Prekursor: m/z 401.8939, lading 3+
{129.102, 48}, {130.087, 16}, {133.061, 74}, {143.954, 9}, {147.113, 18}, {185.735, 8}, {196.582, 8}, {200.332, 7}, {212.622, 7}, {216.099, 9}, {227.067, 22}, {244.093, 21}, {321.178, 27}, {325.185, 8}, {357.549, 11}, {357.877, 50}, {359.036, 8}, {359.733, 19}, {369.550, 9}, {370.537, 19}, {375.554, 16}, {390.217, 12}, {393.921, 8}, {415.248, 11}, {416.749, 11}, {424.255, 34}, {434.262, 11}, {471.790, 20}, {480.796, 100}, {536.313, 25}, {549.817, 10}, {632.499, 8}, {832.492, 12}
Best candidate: DQLERKLSSK (confidence 0.99)
Calculated monoisotopic mass: 1202.6619 Da | Precursor mass error: -1.7 ppm | Bonds covered: 6 of 9 | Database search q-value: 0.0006 | Order not fixed by the main ion series: D1-Q2, R5-K6
Fragment assignments:
  129.102 y1-18
  130.087 y1-17
  147.113 y1
  216.099 a2
  227.067 b2-17
  244.093 b2
  321.178 y3
  359.733 y6^2
  415.248 y7-18^2
  424.255 y7^2
  434.262 y4
  471.790 y8-18^2
  480.796 y8^2
  536.313 y9-17^2

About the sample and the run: This sample is of Trichoplusia ni origin. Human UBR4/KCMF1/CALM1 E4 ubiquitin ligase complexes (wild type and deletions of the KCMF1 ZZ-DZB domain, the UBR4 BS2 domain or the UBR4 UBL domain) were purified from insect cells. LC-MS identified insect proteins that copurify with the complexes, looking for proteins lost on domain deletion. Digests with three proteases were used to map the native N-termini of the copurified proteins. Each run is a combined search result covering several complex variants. Recorded for this sample: strain: High Five cells; material: purified recombinant human UBR4/KCMF1/CALM1 complex with copurified insect proteins; extract: HisTrap affinity and size-exclusion purification. Proteolytic enzyme: Asp-N. The measurements used Orbitrap Exploris 480 as the mass spectrometer and HCD for fragmentation.